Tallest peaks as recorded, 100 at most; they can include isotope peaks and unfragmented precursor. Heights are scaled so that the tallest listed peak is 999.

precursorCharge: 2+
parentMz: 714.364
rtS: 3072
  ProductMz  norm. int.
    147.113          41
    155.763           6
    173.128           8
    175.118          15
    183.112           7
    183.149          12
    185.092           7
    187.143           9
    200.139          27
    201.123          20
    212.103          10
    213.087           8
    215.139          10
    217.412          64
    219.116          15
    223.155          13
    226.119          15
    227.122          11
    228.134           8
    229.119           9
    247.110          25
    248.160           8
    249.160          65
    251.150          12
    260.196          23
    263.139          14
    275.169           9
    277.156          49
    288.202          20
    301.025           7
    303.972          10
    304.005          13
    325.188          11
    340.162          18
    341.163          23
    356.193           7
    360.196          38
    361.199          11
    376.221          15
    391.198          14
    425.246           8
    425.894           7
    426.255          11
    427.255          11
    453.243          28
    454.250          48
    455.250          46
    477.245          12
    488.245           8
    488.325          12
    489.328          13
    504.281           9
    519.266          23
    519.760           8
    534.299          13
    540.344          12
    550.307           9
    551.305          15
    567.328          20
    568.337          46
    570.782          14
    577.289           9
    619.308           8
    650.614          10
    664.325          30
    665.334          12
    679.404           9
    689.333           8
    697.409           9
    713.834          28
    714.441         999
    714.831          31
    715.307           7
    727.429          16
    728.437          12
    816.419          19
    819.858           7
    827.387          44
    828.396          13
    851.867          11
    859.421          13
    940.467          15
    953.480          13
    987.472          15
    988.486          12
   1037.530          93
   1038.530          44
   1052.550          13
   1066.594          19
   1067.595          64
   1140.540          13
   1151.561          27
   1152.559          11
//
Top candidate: YLNPLYSSQSQK (99%)
Modified residues: none; Elemental formula: C64H98N16O21; Explained intensity: 19%; Cleavages seen: 8 of 11; Measured neutral mass: 1426.713 Da
Assignments: y1 147.113 | a2 249.160 | y2 275.169 | b2 277.156 | int(LNP) 325.188 | b3 391.198 | b4 488.245 | y9++ 519.266 | y5 577.289 | y6 664.325 | y6 13C 665.334 | y7 827.387 | y7 13C 828.396 | y8 940.467 | y9 1037.530 | y9 13C 1038.530 | y10 1151.561 | y10 13C 1152.559

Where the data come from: Material from Bos taurus was analysed. Conditions of this sample: material: testes parenchyma. Digest: trypsin. Instrument: Q Exactive (fragmentation by HCD).